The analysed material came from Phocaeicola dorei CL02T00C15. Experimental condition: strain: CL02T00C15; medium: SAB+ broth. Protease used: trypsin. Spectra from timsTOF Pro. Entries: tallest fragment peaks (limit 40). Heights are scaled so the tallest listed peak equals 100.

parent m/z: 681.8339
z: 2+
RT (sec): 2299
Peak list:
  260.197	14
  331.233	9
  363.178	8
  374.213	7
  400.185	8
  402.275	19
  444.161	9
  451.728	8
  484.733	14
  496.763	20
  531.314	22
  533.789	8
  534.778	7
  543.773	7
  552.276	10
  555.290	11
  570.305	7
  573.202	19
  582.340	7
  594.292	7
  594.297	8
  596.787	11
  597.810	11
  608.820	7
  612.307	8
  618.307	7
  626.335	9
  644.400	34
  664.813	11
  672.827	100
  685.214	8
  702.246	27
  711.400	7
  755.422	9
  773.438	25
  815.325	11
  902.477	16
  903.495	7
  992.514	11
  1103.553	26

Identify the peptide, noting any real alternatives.
#1 QMSNEELEAALK [99%]

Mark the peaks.
672.827  precursor-H2O++
644.400  y6
702.246  b6-NH3
1103.553  y10
773.438  y7
531.314  y5
573.202  b5-NH3
402.275  y4
902.477  y8
260.197  y2
815.325  b7-NH3
552.276  y10++
331.233  y3
755.422  y7-H2O
444.161  b4-NH3
543.773  y10-NH3++

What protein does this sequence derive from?
GatB/YqeY domain-containing protein (FSA04_17910, A0A5C6K9D4), residues 95 to 106 (other genes whose proteins hold it: 3).

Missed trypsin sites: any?
The peptide contains none.

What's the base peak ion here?
Ion: precursor-H2O++. m/z: 672.827. Corresponds to the whole peptide after loss of water.